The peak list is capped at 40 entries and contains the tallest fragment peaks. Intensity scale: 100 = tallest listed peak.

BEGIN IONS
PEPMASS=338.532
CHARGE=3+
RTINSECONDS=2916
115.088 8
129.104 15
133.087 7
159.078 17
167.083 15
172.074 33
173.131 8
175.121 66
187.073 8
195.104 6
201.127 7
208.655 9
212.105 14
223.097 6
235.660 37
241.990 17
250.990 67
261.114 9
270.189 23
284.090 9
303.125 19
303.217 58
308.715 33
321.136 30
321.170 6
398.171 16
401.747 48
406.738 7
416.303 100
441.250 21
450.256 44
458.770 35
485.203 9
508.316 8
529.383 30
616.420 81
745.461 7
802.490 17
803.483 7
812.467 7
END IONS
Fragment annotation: y1 +R = 175.12 | y2 +K = 303.22 | y3 +L = 416.30 | y3++ = 208.66 | y4 +L = 529.38 | y5 +S = 616.42 | y5++ = 308.72 | y6 +E = 745.46 | y7 +G = 802.49 | y7++ = 401.75 | y8++ +N = 458.77 | b2 +PN = 212.11 | b4 +GE = 398.17 | b5 +S = 485.20 | y8-NH3++ = 450.26 | internal GE-CO = 159.08 | internal NG = 172.07 | internal SL-CO = 173.13 | internal GE = 187.07 | internal SL = 201.13
Proposed sequence: PNGESLLKR (almost certain, 99%)
Elemental formula: C43H76N14O14
Calculated mass: 1012.5665 Da
Explained intensity: 66%
Measured neutral mass: 1012.574 Da

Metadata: The sample was sourced from Homo sapiens. Precursors were fragmented using HCD.